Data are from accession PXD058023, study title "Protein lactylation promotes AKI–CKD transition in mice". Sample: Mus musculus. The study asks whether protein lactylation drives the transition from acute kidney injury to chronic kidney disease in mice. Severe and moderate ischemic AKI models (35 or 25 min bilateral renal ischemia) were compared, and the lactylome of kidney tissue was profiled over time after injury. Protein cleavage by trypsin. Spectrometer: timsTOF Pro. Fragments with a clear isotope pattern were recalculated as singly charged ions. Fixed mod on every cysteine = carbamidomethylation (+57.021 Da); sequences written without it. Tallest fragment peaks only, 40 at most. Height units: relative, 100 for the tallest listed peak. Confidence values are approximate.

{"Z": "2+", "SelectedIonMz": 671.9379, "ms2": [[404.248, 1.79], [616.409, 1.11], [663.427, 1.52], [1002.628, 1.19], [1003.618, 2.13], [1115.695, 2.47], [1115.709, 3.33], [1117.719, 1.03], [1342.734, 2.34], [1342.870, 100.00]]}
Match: KVIATK(hib)VLGTVK, probability 20%; else KVLATK(hib)VLGTVK, probability 20%
Assignments for the first candidate: y4 = 404.248, y6 = 616.409, precursor-NH3^2+ = 663.427, y9 = 1002.628, y10 = 1115.709, precursor = 1342.870